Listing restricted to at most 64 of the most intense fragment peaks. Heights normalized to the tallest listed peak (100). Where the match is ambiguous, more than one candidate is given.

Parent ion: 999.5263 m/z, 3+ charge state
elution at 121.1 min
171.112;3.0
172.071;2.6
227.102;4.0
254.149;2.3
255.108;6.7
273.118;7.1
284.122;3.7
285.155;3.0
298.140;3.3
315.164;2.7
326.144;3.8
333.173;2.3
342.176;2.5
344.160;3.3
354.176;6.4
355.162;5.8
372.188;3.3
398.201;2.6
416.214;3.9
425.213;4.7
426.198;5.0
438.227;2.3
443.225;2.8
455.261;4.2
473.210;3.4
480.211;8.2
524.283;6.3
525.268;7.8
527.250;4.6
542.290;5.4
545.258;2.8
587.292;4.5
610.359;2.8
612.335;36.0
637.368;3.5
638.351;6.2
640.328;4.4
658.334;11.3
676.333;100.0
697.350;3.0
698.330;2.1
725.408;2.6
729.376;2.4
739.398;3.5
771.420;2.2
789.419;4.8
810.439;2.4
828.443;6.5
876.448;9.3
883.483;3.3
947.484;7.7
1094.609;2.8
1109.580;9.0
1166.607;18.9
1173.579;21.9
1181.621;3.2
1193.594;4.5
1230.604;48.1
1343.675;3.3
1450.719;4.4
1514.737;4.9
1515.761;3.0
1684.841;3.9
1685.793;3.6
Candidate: GNTVAVITDGTAVLGLGNIGPEASIPVM(ox)EGK (0.98)
Modifications: oxidation on M28
Chemical formula: C129H218N34O45S
Matched intensity: 82%
Backbone bonds with an ion: 17 of 30
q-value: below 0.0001
Stretches of unproven order: G1-N2, I7-L14, G15-L16, P21-E22, P26-V27, E29-K31
Interpreted peaks:
171.112;3.0 [int VA]
172.071;2.6 [b2+]
227.102;4.0 [int PE]
254.149;2.3 [unknown]
255.108;6.7 [b3-H2O+]
273.118;7.1 [b3+]
284.122;3.7 [int GPE]
285.155;3.0 [int LGN]
298.140;3.3 [int PEA]
315.164;2.7 [y3-H2O+]
326.144;3.8 [unknown]
333.173;2.3 [y3+]
342.176;2.5 [int GLGN]
344.160;3.3 [unknown]
354.176;6.4 [b4-H2O+]
355.162;5.8 [b4-NH3+]
372.188;3.3 [b4+]
398.201;2.6 [unknown]
416.214;3.9 [y4-CH4SO+]
425.213;4.7 [b5-H2O+]
426.198;5.0 [b5-NH3+]
438.227;2.3 [unknown]
443.225;2.8 [b5+]
455.261;4.2 [unknown]
473.210;3.4 [unknown]
480.211;8.2 [y4+]
524.283;6.3 [b6-H2O+]
525.268;7.8 [b6-NH3+]
527.250;4.6 [unknown]
542.290;5.4 [b6+]
545.258;2.8 [unknown]
587.292;4.5 [y11++]
610.359;2.8 [unknown]
612.335;36.0 [y6-CH4SO+]
637.368;3.5 [b7-H2O+]
638.351;6.2 [b7-NH3+]
640.328;4.4 [unknown]
658.334;11.3 [unknown]
676.333;100.0 [y6+]
697.350;3.0 [unknown]
698.330;2.1 [unknown]
725.408;2.6 [unknown]
729.376;2.4 [y14++]
739.398;3.5 [b8-NH3+]
771.420;2.2 [unknown]
789.419;4.8 [y7+]
810.439;2.4 [unknown]
828.443;6.5 [unknown]
876.448;9.3 [y8+]
883.483;3.3 [y9-CH4SO+]
947.484;7.7 [y9+]
1094.609;2.8 [unknown]
1109.580;9.0 [y11-CH4SO+]
1166.607;18.9 [y12-CH4SO+]
1173.579;21.9 [y11+]
1181.621;3.2 [b13-H2O+]
1193.594;4.5 [unknown]
1230.604;48.1 [y12+]
1343.675;3.3 [y13+]
1450.719;4.4 [unknown]
1514.737;4.9 [y15+]
1515.761;3.0 [unknown]
1684.841;3.9 [y17+]
1685.793;3.6 [unknown]

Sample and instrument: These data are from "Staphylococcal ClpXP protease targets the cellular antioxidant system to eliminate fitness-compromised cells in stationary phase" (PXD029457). organism=Staphylococcus aureus. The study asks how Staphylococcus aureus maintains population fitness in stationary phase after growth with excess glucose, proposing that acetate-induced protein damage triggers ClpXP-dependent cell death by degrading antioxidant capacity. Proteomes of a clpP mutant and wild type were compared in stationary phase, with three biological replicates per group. The proteins were cleaved with trypsin. Note that the instrument was Orbitrap Fusion Lumos.